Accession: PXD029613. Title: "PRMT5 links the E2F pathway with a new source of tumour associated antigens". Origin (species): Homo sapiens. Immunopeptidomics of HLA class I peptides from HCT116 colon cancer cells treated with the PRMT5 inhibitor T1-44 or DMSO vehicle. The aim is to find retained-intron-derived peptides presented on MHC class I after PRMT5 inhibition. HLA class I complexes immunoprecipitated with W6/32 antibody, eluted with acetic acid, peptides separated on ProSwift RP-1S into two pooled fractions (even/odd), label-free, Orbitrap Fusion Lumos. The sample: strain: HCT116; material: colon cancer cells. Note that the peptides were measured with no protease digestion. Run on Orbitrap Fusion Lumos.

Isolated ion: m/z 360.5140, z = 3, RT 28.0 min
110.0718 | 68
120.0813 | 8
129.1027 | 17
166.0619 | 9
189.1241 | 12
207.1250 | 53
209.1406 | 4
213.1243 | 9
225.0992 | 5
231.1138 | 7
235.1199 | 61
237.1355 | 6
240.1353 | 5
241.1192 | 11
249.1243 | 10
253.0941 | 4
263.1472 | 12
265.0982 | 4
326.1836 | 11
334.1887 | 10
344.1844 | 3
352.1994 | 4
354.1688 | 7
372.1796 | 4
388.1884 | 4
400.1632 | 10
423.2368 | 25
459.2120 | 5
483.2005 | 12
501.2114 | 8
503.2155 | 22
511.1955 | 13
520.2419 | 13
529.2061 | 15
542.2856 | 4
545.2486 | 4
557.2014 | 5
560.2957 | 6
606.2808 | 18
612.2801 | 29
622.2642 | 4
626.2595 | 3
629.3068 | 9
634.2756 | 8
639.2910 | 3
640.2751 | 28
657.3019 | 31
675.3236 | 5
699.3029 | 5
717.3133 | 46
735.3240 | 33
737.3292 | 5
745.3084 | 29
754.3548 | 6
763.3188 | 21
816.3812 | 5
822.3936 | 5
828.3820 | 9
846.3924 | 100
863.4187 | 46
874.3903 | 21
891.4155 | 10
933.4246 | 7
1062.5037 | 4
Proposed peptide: KEFDHPHVA (0.99)
Modified residues: none; Molecular formula: C49H70N14O14; Monoisotopic mass: 1078.5196 Da; Precursor mass error: +0.5 ppm; Share of listed intensity explained: 41%; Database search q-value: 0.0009; Protein match: Tyrosine-protein kinase receptor TYRO3 (TYRO3, Q06418); Species: Homo sapiens; Precursor neutral mass: 1078.520 Da; Order taken from the database: K1-E2, V8-A9
Fragment matches: 110.07 [imm(H)]; 120.08 [imm(F)]; 189.12 [y2]; 240.14 [b2-H2O]; 241.12 [b2-NH3]; 326.18 [y3]; 334.19 [int. PHV]; 372.18 [int. HPH]; 388.19 [b3-NH3]; 400.16 [int. FDH]; 423.24 [y4]; 503.22 [b4-NH3]; 520.24 [b4]; 529.21 [int. EFDH]; 560.30 [y5]; 629.31 [a5]; 639.29 [b5-H2O]; 640.28 [b5-NH3]; 657.30 [b5]; 675.32 [y6]; 737.33 [b6-NH3]; 754.35 [b6]; 822.39 [y7]; 863.42 [a7]; 874.39 [b7-NH3]; 891.42 [b7]; 933.42 [y8-H2O]